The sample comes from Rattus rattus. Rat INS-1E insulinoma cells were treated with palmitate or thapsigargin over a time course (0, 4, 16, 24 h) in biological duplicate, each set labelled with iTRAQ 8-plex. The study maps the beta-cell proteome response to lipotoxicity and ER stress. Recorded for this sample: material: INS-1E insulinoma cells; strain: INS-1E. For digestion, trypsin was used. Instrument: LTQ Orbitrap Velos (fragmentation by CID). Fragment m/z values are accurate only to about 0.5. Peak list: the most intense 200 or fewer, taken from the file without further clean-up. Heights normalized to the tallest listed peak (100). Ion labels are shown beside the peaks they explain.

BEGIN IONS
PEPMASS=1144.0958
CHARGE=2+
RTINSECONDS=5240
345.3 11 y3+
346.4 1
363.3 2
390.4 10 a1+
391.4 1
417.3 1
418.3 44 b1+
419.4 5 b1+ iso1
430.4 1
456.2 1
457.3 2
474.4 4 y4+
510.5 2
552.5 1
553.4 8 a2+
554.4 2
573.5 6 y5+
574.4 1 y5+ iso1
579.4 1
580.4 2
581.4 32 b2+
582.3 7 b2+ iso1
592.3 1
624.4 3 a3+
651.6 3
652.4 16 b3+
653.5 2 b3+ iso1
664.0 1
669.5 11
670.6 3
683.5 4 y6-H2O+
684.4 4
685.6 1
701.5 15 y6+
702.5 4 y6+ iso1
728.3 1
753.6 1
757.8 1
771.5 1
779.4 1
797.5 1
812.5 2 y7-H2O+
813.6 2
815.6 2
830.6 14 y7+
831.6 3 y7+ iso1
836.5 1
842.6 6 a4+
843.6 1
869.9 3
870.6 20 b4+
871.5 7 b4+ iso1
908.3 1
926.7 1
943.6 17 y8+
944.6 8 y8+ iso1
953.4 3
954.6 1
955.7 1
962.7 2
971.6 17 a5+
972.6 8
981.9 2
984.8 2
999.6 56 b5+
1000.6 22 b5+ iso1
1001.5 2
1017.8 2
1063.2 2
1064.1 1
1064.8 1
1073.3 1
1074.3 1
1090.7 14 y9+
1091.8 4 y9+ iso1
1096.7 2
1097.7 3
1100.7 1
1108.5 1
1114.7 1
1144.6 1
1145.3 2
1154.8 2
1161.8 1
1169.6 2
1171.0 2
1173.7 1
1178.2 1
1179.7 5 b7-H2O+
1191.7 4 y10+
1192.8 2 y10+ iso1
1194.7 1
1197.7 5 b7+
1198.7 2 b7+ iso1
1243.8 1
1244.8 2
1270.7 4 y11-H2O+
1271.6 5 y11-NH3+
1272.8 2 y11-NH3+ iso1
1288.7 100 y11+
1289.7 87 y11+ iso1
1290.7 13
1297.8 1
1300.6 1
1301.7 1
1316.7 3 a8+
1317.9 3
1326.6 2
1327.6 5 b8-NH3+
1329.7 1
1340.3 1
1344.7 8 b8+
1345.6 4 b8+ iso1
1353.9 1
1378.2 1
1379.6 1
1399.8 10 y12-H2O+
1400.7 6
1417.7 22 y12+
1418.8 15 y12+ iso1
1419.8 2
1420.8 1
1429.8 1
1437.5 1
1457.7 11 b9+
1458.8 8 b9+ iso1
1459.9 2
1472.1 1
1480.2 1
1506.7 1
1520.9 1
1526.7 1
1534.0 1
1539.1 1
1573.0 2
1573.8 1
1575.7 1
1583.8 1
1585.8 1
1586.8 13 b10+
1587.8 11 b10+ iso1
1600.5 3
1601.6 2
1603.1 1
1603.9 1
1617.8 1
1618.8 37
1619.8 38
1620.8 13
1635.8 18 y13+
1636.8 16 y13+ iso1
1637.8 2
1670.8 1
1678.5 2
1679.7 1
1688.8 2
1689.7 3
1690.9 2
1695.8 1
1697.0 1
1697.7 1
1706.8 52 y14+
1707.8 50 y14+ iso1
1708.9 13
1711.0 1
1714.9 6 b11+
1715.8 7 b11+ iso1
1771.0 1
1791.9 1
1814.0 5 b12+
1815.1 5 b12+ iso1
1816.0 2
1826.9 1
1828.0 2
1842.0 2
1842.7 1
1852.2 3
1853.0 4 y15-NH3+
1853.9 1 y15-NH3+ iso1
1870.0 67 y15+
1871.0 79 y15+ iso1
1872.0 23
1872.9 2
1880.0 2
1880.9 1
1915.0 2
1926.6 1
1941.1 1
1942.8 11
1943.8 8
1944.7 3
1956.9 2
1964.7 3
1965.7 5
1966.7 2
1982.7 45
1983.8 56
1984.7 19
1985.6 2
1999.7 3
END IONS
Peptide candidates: {"(+304.21)-LYAW(+31.99)EPTFLEQVEGIR": "90%"}
Calculated monoisotopic mass: 2286.1839 Da | Error: -3.0 ppm | Explained intensity: 67% | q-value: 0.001 | Protein: ATP-binding cassette sub-family C member 3 (Abcc3, O88563) | Protein positions: 501-516 | Precursor neutral mass: 2286.177 Da | Order not shown by the fragments: G14-R16